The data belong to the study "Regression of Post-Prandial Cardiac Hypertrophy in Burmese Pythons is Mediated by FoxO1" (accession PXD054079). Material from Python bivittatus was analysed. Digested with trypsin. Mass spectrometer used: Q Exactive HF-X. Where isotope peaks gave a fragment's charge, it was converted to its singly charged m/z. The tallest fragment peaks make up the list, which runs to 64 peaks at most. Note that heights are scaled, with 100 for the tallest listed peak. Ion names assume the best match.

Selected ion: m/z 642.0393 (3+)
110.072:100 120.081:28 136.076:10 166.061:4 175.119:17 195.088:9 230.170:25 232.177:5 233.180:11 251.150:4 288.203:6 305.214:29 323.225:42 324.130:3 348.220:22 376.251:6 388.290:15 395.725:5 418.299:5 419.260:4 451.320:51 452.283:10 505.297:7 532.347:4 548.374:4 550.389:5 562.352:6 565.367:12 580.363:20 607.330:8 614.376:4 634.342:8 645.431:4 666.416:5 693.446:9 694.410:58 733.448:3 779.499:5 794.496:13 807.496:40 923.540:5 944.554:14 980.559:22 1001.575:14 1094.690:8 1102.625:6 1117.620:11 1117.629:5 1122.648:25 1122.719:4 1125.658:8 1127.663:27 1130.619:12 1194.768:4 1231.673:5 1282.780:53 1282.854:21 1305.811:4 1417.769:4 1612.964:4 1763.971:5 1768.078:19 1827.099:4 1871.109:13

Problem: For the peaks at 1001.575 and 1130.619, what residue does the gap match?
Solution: Peak-to-peak difference 129.044; matches glutamate (E), residue mass 129.043.

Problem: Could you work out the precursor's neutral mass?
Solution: 1923.096 Da [(m/z − 1.00728) × 3].

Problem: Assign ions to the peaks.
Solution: 451.32 [y1+ +K(+304.21)], 580.36 [y2+ +E], 693.45 [y3+ +L], 794.50 [y4+ +T], 923.54 [y5+ +E], 980.56 [y6+ +G], 1117.62 [y7+ +H], 452.28 [b1+ +(+304.21)-F], 565.37 [b2+ +L], 694.41 [b3+ +E], 807.50 [b4+ +I], 944.55 [b5+ +H], 1001.58 [b6+ +G], 1130.62 [b7+ +E], 1231.67 [b8+ +T], 562.35 [y2-H2O+], 607.33 [b8-H2O++], 666.42 [a3+], 779.50 [a4+], 1102.63 [a7+], 195.09 [int. HG], 251.15 [int. IH], 324.13 [int. HGE], 110.07 [imm(H)], 120.08 [imm(F)], 305.21 [tag ion]

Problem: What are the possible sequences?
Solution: (+304.21)-FLEIHGETLEK(+304.21) - 0.99

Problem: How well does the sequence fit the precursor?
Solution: By calculation the m/z is 642.0394, which means an error of -0.1 ppm.